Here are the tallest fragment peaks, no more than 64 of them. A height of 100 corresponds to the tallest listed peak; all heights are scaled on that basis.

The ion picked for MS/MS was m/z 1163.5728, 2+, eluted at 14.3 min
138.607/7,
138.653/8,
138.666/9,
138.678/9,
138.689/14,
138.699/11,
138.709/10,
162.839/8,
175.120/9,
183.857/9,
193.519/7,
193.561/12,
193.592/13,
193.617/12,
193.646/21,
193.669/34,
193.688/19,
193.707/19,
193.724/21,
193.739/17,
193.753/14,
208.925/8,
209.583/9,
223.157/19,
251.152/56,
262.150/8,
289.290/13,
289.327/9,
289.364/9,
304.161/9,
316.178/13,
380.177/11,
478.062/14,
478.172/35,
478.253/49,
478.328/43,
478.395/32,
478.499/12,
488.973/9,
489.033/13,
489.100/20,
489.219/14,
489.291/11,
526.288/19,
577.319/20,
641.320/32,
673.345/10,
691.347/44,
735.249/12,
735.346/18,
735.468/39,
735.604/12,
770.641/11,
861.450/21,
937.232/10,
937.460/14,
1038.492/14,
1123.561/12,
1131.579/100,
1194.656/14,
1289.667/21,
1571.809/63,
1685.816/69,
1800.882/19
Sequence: HLM[+15.9949]KN[+0.9840]NPGQAQQTGLATNTER
Confidence: favoured, 80%
Explained peaks: y1 = 175.120, a2 = 223.157, b2 = 251.152, y2 = 304.161, b3-H2O = 380.177, b4 = 526.288, b5 = 641.320, y6-H2O = 673.345, y6 = 691.347, y8 = 861.450, y19^2+ = 1038.492, prec-CH4SO^2+ = 1131.579, y12 = 1289.667, y15 = 1571.809, y16 = 1685.816, y17 = 1800.882

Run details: The sample analysed here came from Homo sapiens. The sample: strain: HEK293T; material: cells; genotype: stable expression of C-terminal SFB-tagged SLX4IP; treatment: untreated; extract: tandem affinity purification (streptavidin and S-protein beads). The sample was digested using trypsin. Fragmentation by HCD; spectra measured on Q Exactive.